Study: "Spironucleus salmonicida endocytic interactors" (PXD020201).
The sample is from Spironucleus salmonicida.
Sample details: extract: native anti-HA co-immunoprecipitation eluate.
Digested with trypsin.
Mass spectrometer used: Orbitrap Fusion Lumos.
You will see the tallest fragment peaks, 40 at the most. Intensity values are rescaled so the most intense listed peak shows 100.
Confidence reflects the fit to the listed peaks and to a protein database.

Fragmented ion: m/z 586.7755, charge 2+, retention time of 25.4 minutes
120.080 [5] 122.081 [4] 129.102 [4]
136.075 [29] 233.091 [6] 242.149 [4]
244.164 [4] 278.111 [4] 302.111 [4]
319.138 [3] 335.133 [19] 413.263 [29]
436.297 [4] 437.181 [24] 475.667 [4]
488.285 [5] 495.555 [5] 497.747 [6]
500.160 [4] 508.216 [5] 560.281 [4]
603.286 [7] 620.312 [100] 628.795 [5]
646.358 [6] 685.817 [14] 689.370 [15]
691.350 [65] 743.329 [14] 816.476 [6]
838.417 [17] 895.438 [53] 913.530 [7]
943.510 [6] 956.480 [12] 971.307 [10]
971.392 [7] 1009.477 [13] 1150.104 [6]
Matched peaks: 620.312 = y5, 691.350 = y6, 838.417 = y7, 895.438 = y8, 1009.477 = y9, 278.111 = b2, 335.133 = b3, 603.286 = y5-17, 319.138 = int. NGF, 120.080 = imm F, 136.075 = imm Y
Top candidate: YNGFAPFNSR
Confidence: firm, 99%
Other possibilities: none in contention
Elemental formula: C54H73N15O15 | Calculated monoisotopic mass: 1171.5411 Da | Backbone bonds with an ion: 5 of 9 | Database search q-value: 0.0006 | Species: Spironucleus salmonicida | Precursor neutral mass: 1171.536 Da | Residues the ladder does not order: P6-R10